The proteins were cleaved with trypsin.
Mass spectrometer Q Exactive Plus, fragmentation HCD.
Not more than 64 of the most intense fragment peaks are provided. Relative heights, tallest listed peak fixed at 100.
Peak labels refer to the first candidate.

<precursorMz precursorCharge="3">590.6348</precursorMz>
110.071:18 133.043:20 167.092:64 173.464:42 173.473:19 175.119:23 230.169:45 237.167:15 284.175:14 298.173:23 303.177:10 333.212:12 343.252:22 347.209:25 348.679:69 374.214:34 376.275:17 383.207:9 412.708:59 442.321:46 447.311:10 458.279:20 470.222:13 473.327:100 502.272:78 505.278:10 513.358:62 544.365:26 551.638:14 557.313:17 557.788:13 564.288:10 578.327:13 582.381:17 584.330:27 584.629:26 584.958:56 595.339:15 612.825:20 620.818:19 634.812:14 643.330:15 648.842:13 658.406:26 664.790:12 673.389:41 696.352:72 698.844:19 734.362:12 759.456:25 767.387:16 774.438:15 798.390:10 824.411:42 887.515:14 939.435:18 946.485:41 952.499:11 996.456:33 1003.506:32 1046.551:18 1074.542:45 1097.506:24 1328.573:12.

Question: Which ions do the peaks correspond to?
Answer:
y1+ +R: 175.119
y2+ +Q: 303.177
y3+ +A: 374.214
y4+ +Q: 502.272
y5+ +H[Carbamidomethyl]: 696.352
y5++: 348.679
y6+ +A: 767.387
y7+ +G: 824.411
y7++: 412.708
y8+ +D: 939.435
y8++: 470.222
y9+ +G: 996.456
y10+ +T: 1097.506
y12+ +AC[Carbamidomethyl]: 1328.573
y12++: 664.790
b1+ +[TMT6plex]-I: 343.252
b2+ +V: 442.321
b3+ +A: 513.358
b4+ +C[Carbamidomethyl]: 673.389
b5+ +T: 774.438
b7+ +GD: 946.485
b8+ +G: 1003.506
b9+ +A: 1074.542
b10++ +H[Carbamidomethyl]: 634.812
b11++ +Q: 698.844
b12++ +A: 734.362
b13++ +Q: 798.390
a9+: 1046.551
prec-H2O+++: 584.629
prec-NH3+++: 584.958
H immonium: 110.071
C(cam) immonium: 133.043
cleaved tag: 230.169

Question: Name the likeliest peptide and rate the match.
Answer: [TMT6plex]-IVAC[Carbamidomethyl]TGDGAH[Carbamidomethyl]QAQR
Estimated confidence: 90%

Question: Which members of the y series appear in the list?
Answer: y1, y2, y3, y4, y5, y6, y7, y8, y9, y10 and y12.

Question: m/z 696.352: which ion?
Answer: m/z 696.352 represents y5+, namely the last 5 residues (HQAQR), charge 1+.

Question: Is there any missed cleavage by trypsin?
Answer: No missed sites.